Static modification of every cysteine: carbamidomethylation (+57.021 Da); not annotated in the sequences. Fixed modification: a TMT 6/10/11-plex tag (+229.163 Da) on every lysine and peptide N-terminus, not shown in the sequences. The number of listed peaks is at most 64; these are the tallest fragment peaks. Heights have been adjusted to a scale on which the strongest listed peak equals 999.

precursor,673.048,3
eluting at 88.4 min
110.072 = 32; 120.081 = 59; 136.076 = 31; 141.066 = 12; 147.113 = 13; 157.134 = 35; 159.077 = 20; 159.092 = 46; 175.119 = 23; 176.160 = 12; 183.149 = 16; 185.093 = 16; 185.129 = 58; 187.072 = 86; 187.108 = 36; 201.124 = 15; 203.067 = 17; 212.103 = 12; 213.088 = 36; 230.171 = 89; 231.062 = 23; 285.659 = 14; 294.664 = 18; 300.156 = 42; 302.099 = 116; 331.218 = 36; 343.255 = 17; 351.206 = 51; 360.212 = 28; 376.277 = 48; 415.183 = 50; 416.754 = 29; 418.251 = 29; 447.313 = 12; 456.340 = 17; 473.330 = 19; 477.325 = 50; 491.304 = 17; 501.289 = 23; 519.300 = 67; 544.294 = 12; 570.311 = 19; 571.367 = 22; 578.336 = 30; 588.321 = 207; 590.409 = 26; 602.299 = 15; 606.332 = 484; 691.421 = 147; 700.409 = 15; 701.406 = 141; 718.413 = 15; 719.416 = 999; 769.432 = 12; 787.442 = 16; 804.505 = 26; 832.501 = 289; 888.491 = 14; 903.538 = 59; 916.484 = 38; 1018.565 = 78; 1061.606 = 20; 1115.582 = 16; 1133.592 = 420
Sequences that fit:
1. LIDESELPDWLTK - 0.90
Calculated monoisotopic mass: 2016.1185 Da
Intensity explained: 9%
Backbone bonds with an ion: 9 of 12
Protein match: ATP-dependent helicase brm (brm, P25439)
Species: Drosophila melanogaster
Measured neutral mass: 2016.122 Da
Residues the ladder does not order: L7-W10
Peak annotations: immonium W at 159.092; intact tag at 230.171; b1 at 343.255; y1 at 376.277; b2 at 456.340; y2 at 477.325; b3 at 571.367; y3 at 590.409; b4 at 700.409; b5-H2O at 769.432; b5 at 787.442; a6 at 888.491; b6 at 916.484

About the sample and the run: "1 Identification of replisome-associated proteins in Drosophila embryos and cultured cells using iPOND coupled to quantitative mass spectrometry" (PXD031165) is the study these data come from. The material is from Drosophila melanogaster. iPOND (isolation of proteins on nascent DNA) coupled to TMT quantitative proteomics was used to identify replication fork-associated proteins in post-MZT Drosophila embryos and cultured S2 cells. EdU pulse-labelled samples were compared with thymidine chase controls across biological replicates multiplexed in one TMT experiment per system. The sample: extract: iPOND streptavidin pull-down of EdU-labelled nascent chromatin; multiplexed conditions: EdU pulse and thymidine chase replicates. Digested with trypsin. The method of fragmentation was HCD.